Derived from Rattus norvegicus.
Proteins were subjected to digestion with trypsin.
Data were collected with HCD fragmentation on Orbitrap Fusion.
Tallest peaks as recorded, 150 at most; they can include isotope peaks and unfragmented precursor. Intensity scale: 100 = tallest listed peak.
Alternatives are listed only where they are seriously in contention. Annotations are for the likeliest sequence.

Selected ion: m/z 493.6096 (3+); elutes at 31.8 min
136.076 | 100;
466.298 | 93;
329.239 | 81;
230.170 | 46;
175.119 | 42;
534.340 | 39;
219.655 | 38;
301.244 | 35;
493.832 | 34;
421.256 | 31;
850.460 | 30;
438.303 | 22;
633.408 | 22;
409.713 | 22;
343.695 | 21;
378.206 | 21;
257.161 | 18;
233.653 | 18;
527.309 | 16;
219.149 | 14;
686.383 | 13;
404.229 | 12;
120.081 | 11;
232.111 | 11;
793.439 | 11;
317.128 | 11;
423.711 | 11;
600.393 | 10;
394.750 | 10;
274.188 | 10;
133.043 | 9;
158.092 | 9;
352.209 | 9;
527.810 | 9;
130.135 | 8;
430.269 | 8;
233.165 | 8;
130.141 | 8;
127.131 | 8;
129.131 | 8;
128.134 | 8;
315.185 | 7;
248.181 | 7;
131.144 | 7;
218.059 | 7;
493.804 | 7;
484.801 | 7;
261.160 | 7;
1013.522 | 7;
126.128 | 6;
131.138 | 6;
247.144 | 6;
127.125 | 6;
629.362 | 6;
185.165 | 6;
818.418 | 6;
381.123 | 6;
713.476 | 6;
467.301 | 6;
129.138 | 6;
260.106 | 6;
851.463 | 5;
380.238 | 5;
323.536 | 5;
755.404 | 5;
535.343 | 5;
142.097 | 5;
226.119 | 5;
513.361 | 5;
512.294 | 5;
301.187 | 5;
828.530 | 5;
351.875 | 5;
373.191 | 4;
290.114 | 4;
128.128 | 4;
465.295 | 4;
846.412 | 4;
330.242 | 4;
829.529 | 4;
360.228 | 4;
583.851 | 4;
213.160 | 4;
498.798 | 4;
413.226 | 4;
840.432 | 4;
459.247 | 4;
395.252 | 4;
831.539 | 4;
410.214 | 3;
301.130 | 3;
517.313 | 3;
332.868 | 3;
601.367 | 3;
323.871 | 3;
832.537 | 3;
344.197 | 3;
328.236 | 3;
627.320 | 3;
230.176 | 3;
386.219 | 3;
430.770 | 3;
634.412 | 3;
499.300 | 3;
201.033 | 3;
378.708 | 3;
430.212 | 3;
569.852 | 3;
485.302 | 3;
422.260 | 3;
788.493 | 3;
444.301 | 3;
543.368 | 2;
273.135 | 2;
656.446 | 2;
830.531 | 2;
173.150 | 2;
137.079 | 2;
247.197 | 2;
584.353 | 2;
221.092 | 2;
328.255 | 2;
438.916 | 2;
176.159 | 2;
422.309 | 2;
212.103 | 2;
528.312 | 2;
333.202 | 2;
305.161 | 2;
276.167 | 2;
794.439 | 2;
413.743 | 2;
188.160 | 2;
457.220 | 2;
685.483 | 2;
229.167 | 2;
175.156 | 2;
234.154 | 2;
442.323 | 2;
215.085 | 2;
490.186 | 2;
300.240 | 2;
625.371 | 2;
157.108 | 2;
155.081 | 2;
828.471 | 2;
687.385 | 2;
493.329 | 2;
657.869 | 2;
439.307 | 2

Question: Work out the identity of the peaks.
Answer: 175.119: y1, 274.188: y2, 421.256: y3, 534.340: y4, 633.408: y5, 793.439: y6, 850.460: y7, 1013.522: y8, 329.239: b1, 466.298: b2, 233.653: b2²⁺, 629.362: b3, 315.185: b3²⁺, 686.383: b4, 343.695: b4²⁺, 846.412: b5, 423.711: b5²⁺, 157.108: y1-H2O, 158.092: y1-NH3, 257.161: y2-NH3, 404.229: y3-NH3, 517.313: y4-NH3, 301.244: a1, 438.303: a2, 601.367: a3, 818.418: a5, 185.165: int(VI-CO), 213.160: int(VI), 218.059: int(GC(+57.02)), 219.149: int(FV-CO), 221.092: int(YG), 232.111: int(C(+57.02)V-CO), 233.165: int(IF-CO), 247.144: int(FV), 260.106: int(C(+57.02)V), 261.160: int(IF), 273.135: int(HY-CO), 301.130: int(HY), 317.128: int(GC(+57.02)V), 360.228: int(VIF), 373.191: int(C(+57.02)VI), 381.123: int(YGC(+57.02)), 430.212: int(GC(+57.02)VI), 120.081: imm F, 133.043: imm C(cam), 136.076: imm Y, 230.170: tag ion, 126.128: reporter ion, 127.125: reporter ion, 127.131: reporter ion, 128.128: reporter ion, 128.134: reporter ion, 129.131: reporter ion, 129.138: reporter ion, 130.135: reporter ion, 130.141: reporter ion, 131.138: reporter ion, 131.144: reporter ion, 137.079: imm Y isotope, 234.154: b2²⁺ isotope, 330.242: b1 isotope, 344.197: b4²⁺ isotope, 422.260: y3 isotope, 439.307: a2 isotope, 467.301: b2 isotope, 535.343: y4 isotope, 634.412: y5 isotope, 687.385: b4 isotope, 794.439: y6 isotope, 851.463: y7 isotope

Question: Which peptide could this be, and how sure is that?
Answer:
- (+229.16)-VHYGC(+57.02)VIFVR | 99%